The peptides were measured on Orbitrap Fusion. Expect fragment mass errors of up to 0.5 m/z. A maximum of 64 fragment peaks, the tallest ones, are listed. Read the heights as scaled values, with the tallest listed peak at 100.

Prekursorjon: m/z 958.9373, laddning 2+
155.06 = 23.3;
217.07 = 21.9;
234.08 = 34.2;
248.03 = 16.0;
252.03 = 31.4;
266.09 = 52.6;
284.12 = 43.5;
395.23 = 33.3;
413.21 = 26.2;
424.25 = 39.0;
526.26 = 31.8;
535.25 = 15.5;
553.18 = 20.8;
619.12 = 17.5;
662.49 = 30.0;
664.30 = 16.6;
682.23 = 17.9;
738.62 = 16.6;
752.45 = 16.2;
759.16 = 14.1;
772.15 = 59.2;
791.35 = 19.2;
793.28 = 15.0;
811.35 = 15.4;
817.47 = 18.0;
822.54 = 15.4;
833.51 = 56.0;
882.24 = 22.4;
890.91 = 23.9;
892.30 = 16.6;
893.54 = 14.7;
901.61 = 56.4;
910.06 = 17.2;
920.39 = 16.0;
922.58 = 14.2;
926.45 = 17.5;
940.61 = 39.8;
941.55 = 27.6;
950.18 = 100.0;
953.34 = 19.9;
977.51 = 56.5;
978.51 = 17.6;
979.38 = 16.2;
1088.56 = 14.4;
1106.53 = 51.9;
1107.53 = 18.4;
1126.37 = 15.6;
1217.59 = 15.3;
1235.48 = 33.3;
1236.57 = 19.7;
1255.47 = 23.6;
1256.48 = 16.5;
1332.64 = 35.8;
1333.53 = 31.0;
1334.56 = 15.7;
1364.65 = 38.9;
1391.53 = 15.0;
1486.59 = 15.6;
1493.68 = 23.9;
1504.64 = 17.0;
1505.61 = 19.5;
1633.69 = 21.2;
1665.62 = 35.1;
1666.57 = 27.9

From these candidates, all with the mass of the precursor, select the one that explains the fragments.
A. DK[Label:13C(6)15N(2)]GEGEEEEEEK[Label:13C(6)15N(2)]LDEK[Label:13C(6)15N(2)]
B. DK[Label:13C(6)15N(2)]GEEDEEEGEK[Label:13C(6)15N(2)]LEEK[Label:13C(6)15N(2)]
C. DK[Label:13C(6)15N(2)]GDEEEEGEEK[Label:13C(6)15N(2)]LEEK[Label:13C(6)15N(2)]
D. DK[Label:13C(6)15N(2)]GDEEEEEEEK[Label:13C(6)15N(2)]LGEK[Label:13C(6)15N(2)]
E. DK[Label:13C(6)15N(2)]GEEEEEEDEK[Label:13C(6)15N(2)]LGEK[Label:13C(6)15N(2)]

C, peptide DK[Label:13C(6)15N(2)]GDEEEEGEEK[Label:13C(6)15N(2)]LEEK[Label:13C(6)15N(2)]. In terms of matched b and y ions, the counts are 9 for A, 25 for B, 29 for C, 21 for D and 10 for E.

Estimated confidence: high, 99%
Peak assignments: y_1 at 155.06, b_2-H2O at 234.08, b_2 at 252.03, y_2 at 284.12, y_3-H2O at 395.23, y_3 at 413.21, b_4 at 424.25, y_4 at 526.26, b_5-H2O at 535.25, b_5 at 553.18, y_5 at 662.49, b_6-H2O at 664.30, b_6 at 682.23, y_6 at 791.35, b_7-H2O at 793.28, b_7 at 811.35, b_14++ at 817.47, y_14++ at 833.51, y_15++ at 901.61, y_7 at 920.39, parent-H2O++ at 950.18, y_8 at 977.51, y_8 isotope at 978.51, y_9-H2O at 1088.56, y_9 at 1106.53, y_9 isotope at 1107.53, b_10 at 1126.37, y_10-H2O at 1217.59, y_10 at 1235.48, y_10 isotope at 1236.57, b_11 at 1255.47, b_11 isotope at 1256.48, y_11 at 1364.65, b_12 at 1391.53, b_13-H2O at 1486.59, y_12 at 1493.68, b_13 at 1504.64, b_13 isotope at 1505.61, b_14 at 1633.69, y_14 at 1665.62, y_14 isotope at 1666.57